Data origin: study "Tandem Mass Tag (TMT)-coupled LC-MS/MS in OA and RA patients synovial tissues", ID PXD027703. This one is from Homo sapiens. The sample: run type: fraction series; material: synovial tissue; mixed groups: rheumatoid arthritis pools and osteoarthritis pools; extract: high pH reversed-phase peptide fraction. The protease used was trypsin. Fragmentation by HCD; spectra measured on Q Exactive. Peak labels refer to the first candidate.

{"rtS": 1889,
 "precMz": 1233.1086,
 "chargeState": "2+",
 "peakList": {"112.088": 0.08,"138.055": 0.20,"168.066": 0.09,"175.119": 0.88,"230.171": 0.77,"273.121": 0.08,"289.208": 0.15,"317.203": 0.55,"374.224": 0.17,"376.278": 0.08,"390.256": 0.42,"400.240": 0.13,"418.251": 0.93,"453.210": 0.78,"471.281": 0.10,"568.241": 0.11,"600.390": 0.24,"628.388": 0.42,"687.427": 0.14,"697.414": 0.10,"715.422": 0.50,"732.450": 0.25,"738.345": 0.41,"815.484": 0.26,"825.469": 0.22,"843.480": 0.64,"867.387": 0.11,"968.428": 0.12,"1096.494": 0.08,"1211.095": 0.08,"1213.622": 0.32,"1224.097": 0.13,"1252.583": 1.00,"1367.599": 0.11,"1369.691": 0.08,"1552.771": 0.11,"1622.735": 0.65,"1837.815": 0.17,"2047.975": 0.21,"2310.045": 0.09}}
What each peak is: 112.088 [imm(R-NH3)] | 175.119 [y1] | 230.171 [whole tag] | 273.121 [y2-NH3] | 289.208 [a1] | 317.203 [b1] | 390.256 [a2] | 400.240 [b2-H2O] | 418.251 [b2] | 453.210 [y3] | 568.241 [y4] | 600.390 [a4] | 628.388 [b4] | 687.427 [a5] | 697.414 [b5-H2O] | 715.422 [b5] | 738.345 [y6] | 815.484 [a6] | 825.469 [b6-H2O] | 843.480 [b6] | 867.387 [y7] | 968.428 [y8] | 1096.494 [y9] | 1213.622 [b10] | 1224.097 [prec-H2O(2+)] | 1252.583 [y11] | 1367.599 [y12] | 1622.735 [y15] | 1837.815 [y17] | 2047.975 [y19]
Shortlist:
1) [+229.1629]-STPLSQPSAN[+0.9840]GVQTEGLDYDR, near certain
Modified residues: a TMT 6/10/11-plex tag on the N-terminus and deamidation on N10
Calculated monoisotopic mass: 2464.1921 Da
Precursor mass error: +4.3 ppm
Bond coverage: 14 of 20
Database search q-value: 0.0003
From protein: Protein enabled homolog (ENAH, Q8N8S7)
Taxon: Homo sapiens
Neutral mass: 2464.203 Da
Residues whose order the peaks leave open: P3-L4, P7-A9, G11-V12, G16-L17, Y19-D20